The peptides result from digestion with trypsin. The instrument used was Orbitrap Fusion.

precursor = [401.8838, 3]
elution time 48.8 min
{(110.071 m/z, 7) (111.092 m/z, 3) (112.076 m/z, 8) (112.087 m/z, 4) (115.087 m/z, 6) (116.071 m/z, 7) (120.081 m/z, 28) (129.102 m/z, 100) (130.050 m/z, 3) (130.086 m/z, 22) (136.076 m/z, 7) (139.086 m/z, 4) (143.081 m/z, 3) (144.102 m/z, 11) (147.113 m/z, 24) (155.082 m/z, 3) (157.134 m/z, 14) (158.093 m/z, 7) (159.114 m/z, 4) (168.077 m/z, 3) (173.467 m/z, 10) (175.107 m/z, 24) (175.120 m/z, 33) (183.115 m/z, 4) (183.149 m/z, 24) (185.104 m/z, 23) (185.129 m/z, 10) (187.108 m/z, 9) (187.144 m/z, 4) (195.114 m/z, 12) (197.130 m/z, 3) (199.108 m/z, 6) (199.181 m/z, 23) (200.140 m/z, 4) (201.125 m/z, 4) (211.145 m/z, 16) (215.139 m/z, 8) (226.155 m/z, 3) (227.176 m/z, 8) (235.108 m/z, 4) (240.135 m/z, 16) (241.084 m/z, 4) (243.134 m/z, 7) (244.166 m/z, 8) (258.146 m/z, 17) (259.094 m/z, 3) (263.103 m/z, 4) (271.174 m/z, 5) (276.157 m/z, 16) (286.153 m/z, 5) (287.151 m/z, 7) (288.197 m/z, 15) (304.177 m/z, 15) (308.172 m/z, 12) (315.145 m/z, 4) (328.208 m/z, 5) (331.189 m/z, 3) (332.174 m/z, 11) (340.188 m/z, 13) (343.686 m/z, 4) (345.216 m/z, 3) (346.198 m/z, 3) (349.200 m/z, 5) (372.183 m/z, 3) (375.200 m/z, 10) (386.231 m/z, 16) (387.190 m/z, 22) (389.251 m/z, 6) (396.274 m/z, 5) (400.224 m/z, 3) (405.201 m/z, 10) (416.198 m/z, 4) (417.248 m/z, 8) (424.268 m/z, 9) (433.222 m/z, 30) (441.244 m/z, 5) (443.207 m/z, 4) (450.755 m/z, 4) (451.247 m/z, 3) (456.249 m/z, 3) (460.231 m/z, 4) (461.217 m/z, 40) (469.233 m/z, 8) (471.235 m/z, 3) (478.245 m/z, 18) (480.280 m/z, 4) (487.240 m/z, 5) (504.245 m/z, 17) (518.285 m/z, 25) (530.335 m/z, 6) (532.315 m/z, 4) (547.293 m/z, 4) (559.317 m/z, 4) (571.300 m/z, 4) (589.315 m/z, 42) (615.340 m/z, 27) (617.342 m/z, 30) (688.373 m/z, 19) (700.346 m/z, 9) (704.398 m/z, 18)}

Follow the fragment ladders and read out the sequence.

In neutral form, the 3+ precursor at m/z 401.8838 has a mass of 1202.630 Da.

In the y series, reading runs from the C-terminus and begins at water plus a proton (19.018):
y1 147.113: +128.095 = K
y2 276.157: +129.044 = E
y3 405.201: +129.044 = E
y4 518.285: +113.084 = L/I
y5 615.340: +97.055 = P
From the end of the y ladder to the whole peptide (MH+): 588.30 = a stretch of undetermined residues

b ladder from the N-terminus, baseline proton = 1.007:
b(n) 185.104: +184.097 = a mass that would fit P + S
b(n) 332.174: +147.070 = F
b(n) 461.217: +129.043 = E
b(n) 589.315: +128.098 = K

These steps get as far as {184.097}FEKPLEEK, leaving the gaps open. L stands for leucine or isoleucine, which have the same mass.

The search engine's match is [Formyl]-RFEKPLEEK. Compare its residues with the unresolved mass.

The gap of 184.097 is [Formyl]-R, calculated 184.096.
Peptide mass: 1202.630 Da (calculated).

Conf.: 90%
What each peak is: immonium R-NH3 112.087; immonium F 120.081; y(1)-H2O 129.102; y(1)-NH3 130.086; y(1) 147.113; b(1) 185.104; y(2)-H2O 258.146; y(2) 276.157; b(4)-H2O++ 286.153; a(2) 304.177; y(5)++ 308.172; b(2)-NH3 315.145; b(2) 332.174; internal PLE 340.188; b(5)++ 343.686; y(3)-H2O 387.190; b(6)++ 400.224; y(3) 405.201; a(3) 433.222; b(3)-H2O 443.207; b(3) 461.217; internal PLEE 469.233; y(4) 518.285; b(4)-H2O 571.300; b(4) 589.315; y(5) 615.340